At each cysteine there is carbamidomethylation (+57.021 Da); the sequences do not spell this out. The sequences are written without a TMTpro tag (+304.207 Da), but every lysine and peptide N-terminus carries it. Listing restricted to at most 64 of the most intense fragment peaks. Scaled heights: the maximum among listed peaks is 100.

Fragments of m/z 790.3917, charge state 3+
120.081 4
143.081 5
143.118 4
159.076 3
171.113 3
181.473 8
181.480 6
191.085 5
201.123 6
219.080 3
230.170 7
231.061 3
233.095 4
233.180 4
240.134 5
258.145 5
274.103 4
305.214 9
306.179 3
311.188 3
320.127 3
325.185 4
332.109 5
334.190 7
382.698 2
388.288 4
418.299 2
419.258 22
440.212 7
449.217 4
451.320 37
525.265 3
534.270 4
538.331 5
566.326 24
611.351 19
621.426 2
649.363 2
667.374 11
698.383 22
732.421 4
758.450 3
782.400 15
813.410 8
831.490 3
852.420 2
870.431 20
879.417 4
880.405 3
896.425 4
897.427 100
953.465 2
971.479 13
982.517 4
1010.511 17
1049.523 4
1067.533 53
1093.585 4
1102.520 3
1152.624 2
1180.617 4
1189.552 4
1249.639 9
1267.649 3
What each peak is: 451.320 -> y1, 611.351 -> y2, 306.179 -> y2++, 698.383 -> y3, 813.410 -> y4, 870.431 -> y5, 971.479 -> y6, 1102.520 -> y7, 1189.552 -> y8, 419.258 -> b1, 566.326 -> b2, 667.374 -> b3, 782.400 -> b4, 897.427 -> b5, 1010.511 -> b6, 1067.533 -> b7, 1180.617 -> b8, 1267.649 -> b9, 852.420 -> y5-H2O, 953.465 -> y6-H2O, 649.363 -> b3-H2O, 879.417 -> b5-H2O, 880.405 -> b5-NH3, 1049.523 -> b7-H2O, 1249.639 -> b9-H2O, 538.331 -> a2, 982.517 -> a6, 1152.624 -> a8, 143.118 -> internal LG-CO, 159.076 -> internal TG, 171.113 -> internal LG, 191.085 -> internal SM-CO, 201.123 -> internal LS, 219.080 -> internal SM, 231.061 -> internal DD, 233.095 -> internal MT, 240.134 -> internal GLS-H2O, 258.145 -> internal GLS, 274.103 -> internal TGD, 320.127 -> internal SMT, 332.109 -> internal TDD, 120.081 -> immonium F, 305.214 -> whole tag
Candidate peptides: {"NFTDDLGLSMTGDSCK": "99%"}
PTMs: only the fixed ones | Monoisotopic mass: 2368.1536 Da | Share of listed intensity explained: 84% | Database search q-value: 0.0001 | Order taken from the database: none

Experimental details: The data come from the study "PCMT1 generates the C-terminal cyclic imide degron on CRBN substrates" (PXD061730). Species listed for the study: Homo sapiens and Mus musculus. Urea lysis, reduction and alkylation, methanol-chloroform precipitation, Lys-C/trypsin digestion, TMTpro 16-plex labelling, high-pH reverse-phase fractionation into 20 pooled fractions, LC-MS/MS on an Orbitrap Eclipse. Sample conditions: run type: fraction series; material: hippocampus; tmt channels: wild type and Crbn knockout mice (4 each); fraction: 7. The peptides result from digestion with trypsin. The fragmentation method was HCD, and the measurements were made on Orbitrap Eclipse.